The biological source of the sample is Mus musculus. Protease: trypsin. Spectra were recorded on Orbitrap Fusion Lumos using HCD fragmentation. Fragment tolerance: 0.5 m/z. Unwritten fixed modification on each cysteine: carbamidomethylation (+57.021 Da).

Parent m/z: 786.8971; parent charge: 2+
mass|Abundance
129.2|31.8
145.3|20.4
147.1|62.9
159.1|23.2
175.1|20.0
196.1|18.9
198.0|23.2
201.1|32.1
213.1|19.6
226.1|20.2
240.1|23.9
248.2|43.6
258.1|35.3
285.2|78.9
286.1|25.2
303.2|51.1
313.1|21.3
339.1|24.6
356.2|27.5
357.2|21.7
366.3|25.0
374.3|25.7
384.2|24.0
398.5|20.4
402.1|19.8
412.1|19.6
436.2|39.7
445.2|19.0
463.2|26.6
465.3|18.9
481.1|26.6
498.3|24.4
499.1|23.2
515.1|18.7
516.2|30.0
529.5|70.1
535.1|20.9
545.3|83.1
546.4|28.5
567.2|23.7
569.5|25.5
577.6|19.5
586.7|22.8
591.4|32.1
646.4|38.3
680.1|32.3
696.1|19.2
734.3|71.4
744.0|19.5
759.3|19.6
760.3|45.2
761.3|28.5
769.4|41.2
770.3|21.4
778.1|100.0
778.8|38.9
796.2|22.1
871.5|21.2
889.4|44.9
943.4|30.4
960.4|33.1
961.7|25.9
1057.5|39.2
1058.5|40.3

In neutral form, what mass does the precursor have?
First m/z − 1.00728, then × 2: 1571.780 Da.

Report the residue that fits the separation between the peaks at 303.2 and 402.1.
The step is 98.9; valine (V) has residue mass 99.1 and matches it.

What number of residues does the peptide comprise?
Length: 16 residues.

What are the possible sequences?
ASGSVNPAENTPSTIK (0.99)

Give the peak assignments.
147.1: y1, 159.1: b2, 198.0: b3-18, 285.2: b4-18, 303.2: b4, 384.2: b5-18, 402.1: b5, 445.2: y8^2, 498.3: b6-18, 516.2: b6, 529.5: y10^2, 545.3: y5, 546.4: y5 iso1, 646.4: y6, 760.3: y7, 761.3: y7 iso1, 778.1: p-18^2, 889.4: y8, 960.4: y9, 1057.5: y10

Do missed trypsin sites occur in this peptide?
Count: 0.

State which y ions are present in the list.
y1, y5, y6, y7, y8, y9 and y10.